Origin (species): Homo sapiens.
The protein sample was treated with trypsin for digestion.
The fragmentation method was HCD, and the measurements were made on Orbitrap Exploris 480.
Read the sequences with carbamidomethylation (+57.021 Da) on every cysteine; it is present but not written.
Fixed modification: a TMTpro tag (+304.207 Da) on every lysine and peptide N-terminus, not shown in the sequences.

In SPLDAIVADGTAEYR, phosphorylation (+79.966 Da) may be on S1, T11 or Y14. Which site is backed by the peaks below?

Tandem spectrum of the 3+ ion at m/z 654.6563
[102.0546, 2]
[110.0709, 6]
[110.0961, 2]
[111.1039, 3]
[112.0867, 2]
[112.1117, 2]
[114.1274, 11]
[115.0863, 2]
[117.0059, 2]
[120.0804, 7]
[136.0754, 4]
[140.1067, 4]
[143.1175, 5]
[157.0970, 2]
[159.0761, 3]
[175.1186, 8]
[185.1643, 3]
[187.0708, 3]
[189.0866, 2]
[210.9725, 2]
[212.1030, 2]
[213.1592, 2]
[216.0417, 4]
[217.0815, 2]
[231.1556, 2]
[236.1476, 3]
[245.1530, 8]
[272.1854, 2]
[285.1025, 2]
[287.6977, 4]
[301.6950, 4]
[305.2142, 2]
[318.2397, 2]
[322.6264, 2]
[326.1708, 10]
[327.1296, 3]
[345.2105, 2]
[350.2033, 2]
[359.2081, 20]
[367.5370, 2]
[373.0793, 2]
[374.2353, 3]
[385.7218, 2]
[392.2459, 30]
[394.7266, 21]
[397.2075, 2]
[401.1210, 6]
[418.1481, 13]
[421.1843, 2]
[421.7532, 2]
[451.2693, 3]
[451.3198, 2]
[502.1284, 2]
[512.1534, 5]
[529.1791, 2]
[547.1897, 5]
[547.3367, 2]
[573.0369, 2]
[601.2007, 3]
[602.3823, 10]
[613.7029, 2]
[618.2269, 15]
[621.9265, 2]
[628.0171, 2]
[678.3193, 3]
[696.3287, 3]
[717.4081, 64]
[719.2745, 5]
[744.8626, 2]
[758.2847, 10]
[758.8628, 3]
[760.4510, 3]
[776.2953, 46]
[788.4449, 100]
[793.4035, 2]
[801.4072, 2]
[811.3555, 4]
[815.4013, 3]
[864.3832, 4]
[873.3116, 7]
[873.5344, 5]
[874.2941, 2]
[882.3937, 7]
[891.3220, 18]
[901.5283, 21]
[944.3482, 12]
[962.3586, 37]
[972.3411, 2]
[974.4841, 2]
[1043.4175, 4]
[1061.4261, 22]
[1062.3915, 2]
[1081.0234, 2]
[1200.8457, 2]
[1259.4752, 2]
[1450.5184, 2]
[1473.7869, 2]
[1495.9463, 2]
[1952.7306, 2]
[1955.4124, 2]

The site that agrees with y2 at 418.1481, y3 at 547.1897 and y4 at 618.2269 is Y14 and not T11. Y14 fits b4 at 717.4081, y6 at 776.2953 and b5 at 788.4449; the alternative, S1, fails to. The site turns out to be Y14: SPLDAIVADGTAEY[Phospho]R.

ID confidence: 0.99
Identified fragments: 102.0546 (immonium E), 112.0867 (immonium R-NH3), 136.0754 (immonium Y), 159.0761 (int GT), 175.1186 (y1), 185.1643 (int IV-CO), 187.0708 (int DA), 213.1592 (int IV), 216.0417 (immonium Y(ph)), 305.2142 (tag ion), 326.1708 (int PLD), 373.0793 (int EY[Phospho]), 392.2459 (b1), 397.2075 (int PLDA), 401.1210 (y2-NH3), 418.1481 (y2), 529.1791 (y3-H2O), 547.1897 (y3), 601.2007 (y4-NH3), 602.3823 (b3), 618.2269 (y4), 717.4081 (b4), 719.2745 (y5), 758.2847 (y6-H2O), 760.4510 (a5), 776.2953 (y6), 788.4449 (b5), 873.3116 (y7-H2O), 873.5344 (a6), 874.2941 (y7-NH3), 891.3220 (y7), 901.5283 (b6), 944.3482 (y8-H2O), 962.3586 (y8), 1043.4175 (y9-H2O), 1061.4261 (y9)